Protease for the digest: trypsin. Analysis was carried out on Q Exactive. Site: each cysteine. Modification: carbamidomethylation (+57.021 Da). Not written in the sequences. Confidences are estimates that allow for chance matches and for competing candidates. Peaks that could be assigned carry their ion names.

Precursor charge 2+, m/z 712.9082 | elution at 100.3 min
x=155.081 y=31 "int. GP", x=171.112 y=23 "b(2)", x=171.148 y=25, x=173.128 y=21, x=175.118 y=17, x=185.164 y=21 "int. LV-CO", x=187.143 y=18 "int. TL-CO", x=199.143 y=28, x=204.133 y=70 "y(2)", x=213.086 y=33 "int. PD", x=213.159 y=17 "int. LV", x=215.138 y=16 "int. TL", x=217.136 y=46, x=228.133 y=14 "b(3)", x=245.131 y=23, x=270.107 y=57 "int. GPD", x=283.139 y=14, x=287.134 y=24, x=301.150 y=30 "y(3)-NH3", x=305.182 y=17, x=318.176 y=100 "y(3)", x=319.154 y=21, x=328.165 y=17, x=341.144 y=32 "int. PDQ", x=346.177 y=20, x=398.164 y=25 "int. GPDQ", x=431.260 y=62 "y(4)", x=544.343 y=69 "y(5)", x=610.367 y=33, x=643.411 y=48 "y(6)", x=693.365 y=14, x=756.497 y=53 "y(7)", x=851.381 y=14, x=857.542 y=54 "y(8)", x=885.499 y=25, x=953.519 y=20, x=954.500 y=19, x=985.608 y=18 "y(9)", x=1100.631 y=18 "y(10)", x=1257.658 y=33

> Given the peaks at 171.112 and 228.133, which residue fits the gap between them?
The spacing of 57.021 matches glycine (G), whose residue mass is 57.021.

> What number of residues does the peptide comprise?
It has 14 residues.

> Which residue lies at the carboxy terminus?
The residue is lysine (K).

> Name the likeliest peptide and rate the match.
GLGPDQTLVLINGK, secure

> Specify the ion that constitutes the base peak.
Peak m/z 318.176 -> y(3): the last 3 residues (NGK), charge 1+.

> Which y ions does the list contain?
y2, y3, y4, y5, y6, y7, y8, y9 and y10.

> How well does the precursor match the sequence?
The error is -1.1 ppm relative to the theoretical m/z of 712.9090.